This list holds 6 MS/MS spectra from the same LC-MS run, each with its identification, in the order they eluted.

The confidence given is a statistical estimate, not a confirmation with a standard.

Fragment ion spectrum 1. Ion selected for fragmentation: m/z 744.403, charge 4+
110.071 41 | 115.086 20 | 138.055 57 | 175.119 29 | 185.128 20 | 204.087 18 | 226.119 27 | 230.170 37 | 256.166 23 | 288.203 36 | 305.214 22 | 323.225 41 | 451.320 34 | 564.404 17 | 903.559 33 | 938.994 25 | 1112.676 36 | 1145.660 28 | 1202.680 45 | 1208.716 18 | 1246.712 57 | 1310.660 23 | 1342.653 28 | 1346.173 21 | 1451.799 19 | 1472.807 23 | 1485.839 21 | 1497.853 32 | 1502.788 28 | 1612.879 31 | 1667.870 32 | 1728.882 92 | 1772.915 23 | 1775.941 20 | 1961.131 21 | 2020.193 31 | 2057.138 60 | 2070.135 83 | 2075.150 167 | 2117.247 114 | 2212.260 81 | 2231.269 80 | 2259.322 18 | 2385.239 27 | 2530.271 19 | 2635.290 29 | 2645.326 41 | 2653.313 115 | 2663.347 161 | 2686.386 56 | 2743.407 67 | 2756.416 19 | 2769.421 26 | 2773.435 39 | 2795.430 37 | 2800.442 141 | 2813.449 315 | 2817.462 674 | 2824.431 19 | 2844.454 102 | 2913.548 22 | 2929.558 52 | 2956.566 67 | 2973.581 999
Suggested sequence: [TMTpro]-ERPPTFLTPEGNESHK[TMTpro]EELR (probable, 90%)
Elemental formula: C118[13C]14H210N32[15N]4O41 | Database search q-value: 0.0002 | Precursor neutral mass: 2973.583 Da
Identified fragments: 1728.88 [y12], 1246.71 [b8], 1202.68 [y7], 110.07 [imm(H)], 288.20 [y2], 175.12 [y1], 1145.66 [b7], 1502.79 [y10], 2385.24 [y18], 1772.92 [b13], 1472.81 [b10], 305.21 [tag ion]

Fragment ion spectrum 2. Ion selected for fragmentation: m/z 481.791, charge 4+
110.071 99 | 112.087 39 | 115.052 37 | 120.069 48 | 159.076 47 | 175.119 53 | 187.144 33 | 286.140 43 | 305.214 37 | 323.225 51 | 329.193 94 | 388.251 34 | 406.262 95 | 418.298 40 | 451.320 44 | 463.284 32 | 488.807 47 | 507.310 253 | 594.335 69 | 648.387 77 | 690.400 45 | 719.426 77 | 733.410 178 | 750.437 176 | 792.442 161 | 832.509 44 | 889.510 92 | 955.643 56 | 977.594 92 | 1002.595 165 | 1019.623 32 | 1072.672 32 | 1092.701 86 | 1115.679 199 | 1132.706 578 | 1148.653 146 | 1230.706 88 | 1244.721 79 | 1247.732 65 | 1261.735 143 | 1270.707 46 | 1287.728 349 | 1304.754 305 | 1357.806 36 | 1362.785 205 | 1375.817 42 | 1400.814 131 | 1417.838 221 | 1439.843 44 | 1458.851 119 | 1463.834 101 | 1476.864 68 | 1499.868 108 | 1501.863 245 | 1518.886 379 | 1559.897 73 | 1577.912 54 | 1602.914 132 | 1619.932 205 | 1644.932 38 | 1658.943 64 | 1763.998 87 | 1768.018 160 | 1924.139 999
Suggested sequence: [TMTpro]-TTLGDLLRPPARPGR (confident, 99%)
Elemental formula: C78[13C]7H147N25[15N]2O23 | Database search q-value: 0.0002 | Precursor neutral mass: 1923.135 Da
Identified fragments: 1924.14 [precursor], 1132.71 [y10], 1518.89 [y14], 1287.73 [y12-NH3], 1304.75 [y12], 507.31 [b2], 1501.86 [y14-NH3], 1417.84 [y13], 1115.68 [y10-NH3], 733.41 [y7-NH3], 750.44 [y7], 1002.60 [y9-NH3], 792.44 [b5], 1400.81 [y13-NH3], 406.26 [b1], 329.19 [y3], 889.51 [y8-NH3], 1230.71 [y11-NH3], 1247.73 [y11], 175.12 [y1], 1439.84 [b11], 286.14 [int. LGD], 112.09 [imm(R-NH3)], 305.21 [tag ion], 1019.62 [y9]

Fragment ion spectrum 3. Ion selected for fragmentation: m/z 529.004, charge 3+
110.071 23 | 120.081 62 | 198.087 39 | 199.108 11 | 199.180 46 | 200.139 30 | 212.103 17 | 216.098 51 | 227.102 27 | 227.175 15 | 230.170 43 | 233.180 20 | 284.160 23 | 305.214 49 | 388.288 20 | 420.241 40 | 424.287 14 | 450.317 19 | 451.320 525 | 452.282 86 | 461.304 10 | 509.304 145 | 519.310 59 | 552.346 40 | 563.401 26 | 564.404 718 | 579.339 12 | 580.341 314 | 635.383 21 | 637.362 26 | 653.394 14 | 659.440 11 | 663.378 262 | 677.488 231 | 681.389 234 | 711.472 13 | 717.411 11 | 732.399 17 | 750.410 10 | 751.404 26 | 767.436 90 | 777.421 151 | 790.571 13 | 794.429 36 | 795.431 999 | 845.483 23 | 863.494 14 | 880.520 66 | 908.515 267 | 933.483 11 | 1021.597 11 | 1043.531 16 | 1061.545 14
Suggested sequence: [TMTpro]-FGATNIILK[TMTpro] (confident, 99%)
Elemental formula: C62[13C]14H127N13[15N]4O18 | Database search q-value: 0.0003 | Precursor neutral mass: 1583.990 Da
Identified fragments: 795.43 [b5], 564.40 [y2], 451.32 [y1], 580.34 [b3], 908.52 [b6], 663.38 [b4-H2O], 681.39 [b4], 677.49 [y3], 777.42 [b5-H2O], 509.30 [b2], 767.44 [a5], 452.28 [b1], 880.52 [a6], 120.08 [imm(F)], 216.10 [int. TN], 305.21 [tag ion], 199.18 [int. II-CO], 552.35 [a3], 198.09 [int. TN-H2O], 227.18 [int. II], 653.39 [a4], 424.29 [a1], 790.57 [y4], 1021.60 [b7]

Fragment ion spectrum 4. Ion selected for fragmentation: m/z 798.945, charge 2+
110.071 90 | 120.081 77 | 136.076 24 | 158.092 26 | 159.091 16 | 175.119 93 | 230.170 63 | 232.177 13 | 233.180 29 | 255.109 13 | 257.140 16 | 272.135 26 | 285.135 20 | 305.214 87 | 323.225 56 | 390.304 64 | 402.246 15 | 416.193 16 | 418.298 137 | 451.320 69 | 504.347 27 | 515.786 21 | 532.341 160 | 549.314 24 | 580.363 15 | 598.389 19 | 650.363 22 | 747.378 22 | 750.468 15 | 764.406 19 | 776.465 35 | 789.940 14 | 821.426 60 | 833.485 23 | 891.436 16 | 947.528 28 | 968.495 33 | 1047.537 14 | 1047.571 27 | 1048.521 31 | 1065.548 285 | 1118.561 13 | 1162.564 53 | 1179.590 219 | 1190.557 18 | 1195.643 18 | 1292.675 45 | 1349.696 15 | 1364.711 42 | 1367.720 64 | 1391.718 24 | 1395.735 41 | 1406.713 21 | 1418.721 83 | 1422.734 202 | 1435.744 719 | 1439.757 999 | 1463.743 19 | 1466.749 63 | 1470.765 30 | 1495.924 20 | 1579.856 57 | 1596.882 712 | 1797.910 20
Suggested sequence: [TMTpro]-LNPFGNTFLNR (confident, 99%)
Elemental formula: C67[13C]7H114N18[15N]2O19 | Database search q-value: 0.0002 | Organism: Rattus norvegicus | Precursor neutral mass: 1595.875 Da
Identified fragments: 1596.88 [precursor], 1065.55 [y9], 1179.59 [y10], 532.34 [b2], 418.30 [b1], 175.12 [y1], 305.21 [tag ion], 120.08 [imm(F)], 390.30 [a1], 821.43 [y7], 1162.56 [y10-NH3], 776.47 [b4], 968.50 [y8], 1048.52 [y9-NH3], 947.53 [b6], 504.35 [a2], 272.14 [y2-NH3], 158.09 [y1-NH3], 549.31 [y4], 833.49 [b5], 747.38 [y6-NH3], 650.36 [y5], 764.41 [y6], 1195.64 [b8], 416.19 [int. NPFG], 402.25 [y3], 789.94 [precursor-H2O²⁺], 1047.54 [y9-H2O]

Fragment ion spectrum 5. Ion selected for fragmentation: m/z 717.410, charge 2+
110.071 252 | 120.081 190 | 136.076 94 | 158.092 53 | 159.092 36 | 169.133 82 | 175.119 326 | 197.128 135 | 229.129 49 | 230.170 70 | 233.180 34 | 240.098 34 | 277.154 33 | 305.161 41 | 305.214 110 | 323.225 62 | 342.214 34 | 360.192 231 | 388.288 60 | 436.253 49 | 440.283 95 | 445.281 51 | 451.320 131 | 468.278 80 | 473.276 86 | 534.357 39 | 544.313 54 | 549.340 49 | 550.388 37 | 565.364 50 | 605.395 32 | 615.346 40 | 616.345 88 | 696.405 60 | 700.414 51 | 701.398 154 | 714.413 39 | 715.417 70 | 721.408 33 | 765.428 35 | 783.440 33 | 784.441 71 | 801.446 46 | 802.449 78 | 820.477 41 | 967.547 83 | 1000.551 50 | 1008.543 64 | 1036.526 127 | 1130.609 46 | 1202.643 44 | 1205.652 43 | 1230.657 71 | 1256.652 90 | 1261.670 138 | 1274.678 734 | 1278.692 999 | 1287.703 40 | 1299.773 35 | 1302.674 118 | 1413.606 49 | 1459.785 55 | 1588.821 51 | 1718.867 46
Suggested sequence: [TMTpro]-YFVSPTLFR (confident, 99%)
Elemental formula: C64[13C]7H105N13[15N]2O16 | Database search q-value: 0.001 | Precursor neutral mass: 1432.805 Da
Identified fragments: 175.12 [y1], 120.08 [imm(F)], 305.21 [tag ion], 440.28 [a1], 136.08 [imm(Y)], 616.35 [y5-NH3], 468.28 [b1], 802.45 [y7-NH3], 696.41 [b3-H2O], 158.09 [y1-NH3], 801.45 [b4], 305.16 [y2-NH3], 615.35 [b2], 714.41 [b3], 783.44 [b4-H2O]

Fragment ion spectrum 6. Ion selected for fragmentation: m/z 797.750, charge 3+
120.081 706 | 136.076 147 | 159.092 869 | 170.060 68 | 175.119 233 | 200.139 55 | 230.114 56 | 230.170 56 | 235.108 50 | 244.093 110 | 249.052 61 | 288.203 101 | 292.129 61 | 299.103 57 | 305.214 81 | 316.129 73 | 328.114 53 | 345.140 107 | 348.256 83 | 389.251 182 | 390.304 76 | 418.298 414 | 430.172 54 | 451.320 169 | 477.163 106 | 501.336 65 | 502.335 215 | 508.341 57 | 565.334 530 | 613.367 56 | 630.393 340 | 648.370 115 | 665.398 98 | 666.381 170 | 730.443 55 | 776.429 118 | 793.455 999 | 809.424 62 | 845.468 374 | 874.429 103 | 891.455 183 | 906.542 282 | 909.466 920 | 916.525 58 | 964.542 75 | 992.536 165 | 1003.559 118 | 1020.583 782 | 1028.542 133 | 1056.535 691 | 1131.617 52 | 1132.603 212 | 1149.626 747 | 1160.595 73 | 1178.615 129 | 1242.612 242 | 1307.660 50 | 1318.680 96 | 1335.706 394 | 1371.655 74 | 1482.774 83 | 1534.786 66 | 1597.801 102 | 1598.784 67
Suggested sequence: [TMTpro]-LM[Oxidation]TQDFWENLYQLTLR (confident, 99%)
Elemental formula: C103[13C]7H168N24[15N]2O31S | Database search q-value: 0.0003 | Precursor neutral mass: 2390.228 Da
Identified fragments: 793.46 [y6], 909.47 [b5], 159.09 [imm(W)], 1020.58 [y8], 1149.63 [y9], 120.08 [imm(F)], 1056.54 [b6], 565.33 [b2], 418.30 [b1], 1335.71 [y10], 845.47 [b5-CH4SO], 630.39 [y5], 906.54 [y7], 1242.61 [b7], 175.12 [y1], 502.34 [y4], 1132.60 [y9-NH3], 891.46 [b5-H2O], 389.25 [y3], 666.38 [b3], 992.54 [b6-CH4SO], 136.08 [imm(Y)], 1028.54 [a6], 1178.62 [b7-CH4SO], 1003.56 [y8-NH3], 776.43 [b4-H2O], 648.37 [b3-H2O], 244.09 [int. QD], 345.14 [int. TQD], 1597.80 [y12], 288.20 [y2], 1318.68 [y10-NH3], 1482.77 [y11], 305.21 [tag ion], 390.30 [a1], 1371.66 [b8], 316.13 [int. WE], 1598.78 [b10], 1534.79 [b10-CH4SO], 501.34 [b2-CH4SO], 292.13 [int. YQ], 613.37 [y5-NH3], 230.11 [int. TQ], 730.44 [b4-CH4SO], 430.17 [int. WEN], 1131.62 [y9-H2O], 1307.66 [b8-CH4SO]

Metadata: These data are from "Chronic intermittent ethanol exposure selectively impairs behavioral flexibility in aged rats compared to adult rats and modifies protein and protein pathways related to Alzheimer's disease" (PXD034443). Sampled organism(s): Rattus norvegicus. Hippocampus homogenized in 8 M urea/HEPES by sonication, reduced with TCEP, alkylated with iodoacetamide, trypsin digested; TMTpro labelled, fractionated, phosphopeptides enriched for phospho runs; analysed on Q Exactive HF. Experimental condition: material: hippocampus; time: young adult (8 weeks old at start); tmt mix: ethanol gavage and water gavage rats; fraction: 21. Digestion: trypsin. Analysis was carried out on Q Exactive HF.